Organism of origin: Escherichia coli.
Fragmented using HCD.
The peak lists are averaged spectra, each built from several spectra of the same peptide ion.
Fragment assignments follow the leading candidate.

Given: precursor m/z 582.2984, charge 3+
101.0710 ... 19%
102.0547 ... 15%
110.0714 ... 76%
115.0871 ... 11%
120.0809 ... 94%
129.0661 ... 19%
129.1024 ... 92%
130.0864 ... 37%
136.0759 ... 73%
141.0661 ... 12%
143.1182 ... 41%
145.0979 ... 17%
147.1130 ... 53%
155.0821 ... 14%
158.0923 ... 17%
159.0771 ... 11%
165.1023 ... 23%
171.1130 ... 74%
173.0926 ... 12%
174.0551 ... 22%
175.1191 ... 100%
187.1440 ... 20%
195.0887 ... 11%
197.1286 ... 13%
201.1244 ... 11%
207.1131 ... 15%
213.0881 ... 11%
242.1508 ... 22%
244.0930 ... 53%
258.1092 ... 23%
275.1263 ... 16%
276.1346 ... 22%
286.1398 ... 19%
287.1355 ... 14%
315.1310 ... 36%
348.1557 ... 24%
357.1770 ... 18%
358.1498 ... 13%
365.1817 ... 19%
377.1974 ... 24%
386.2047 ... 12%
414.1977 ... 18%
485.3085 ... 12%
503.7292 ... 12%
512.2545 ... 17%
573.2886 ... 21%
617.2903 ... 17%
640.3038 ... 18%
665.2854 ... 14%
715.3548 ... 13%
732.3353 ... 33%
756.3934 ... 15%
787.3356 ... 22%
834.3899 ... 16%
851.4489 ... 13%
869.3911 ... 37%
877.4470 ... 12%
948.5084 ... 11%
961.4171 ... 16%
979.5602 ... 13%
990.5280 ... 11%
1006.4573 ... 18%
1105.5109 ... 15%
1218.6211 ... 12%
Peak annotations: GA-CO internal 101.0710; immonium H 110.0714; immonium F 120.0809; GA internal 129.0661; y1-H2O 129.1024; y1-NH3 130.0864; immonium Y 136.0759; a2 143.1182; y1 147.1130; b2 171.1130; HG internal 195.0887; b3 242.1508; GAD internal 244.0930; ADA internal 258.1092; HH internal 275.1263; DAV internal 286.1398; GADA internal 315.1310; y2-NH3 348.1557; b4 357.1770; HGY internal 358.1498; y2 365.1817; y7(2+) 503.7292; y3 512.2545; y5 732.3353; y6 869.3911; y7 1006.4573; y8 1105.5109; y9 1218.6211
Best hit: LGADAVIVHHGYFW(+31.99)K
Assignment confidence: 99%
Modifications: dioxidation on W14
Elemental formula: C83H117N21O21
Monoisotopic mass: 1743.8733 Da
Intensity explained: 61%
Backbone bonds with an ion: 11 of 14
Protein match: GTP cyclohydrolase 1 type 2 homolog (ybgI, P0AFP6)
Protein positions: 55-69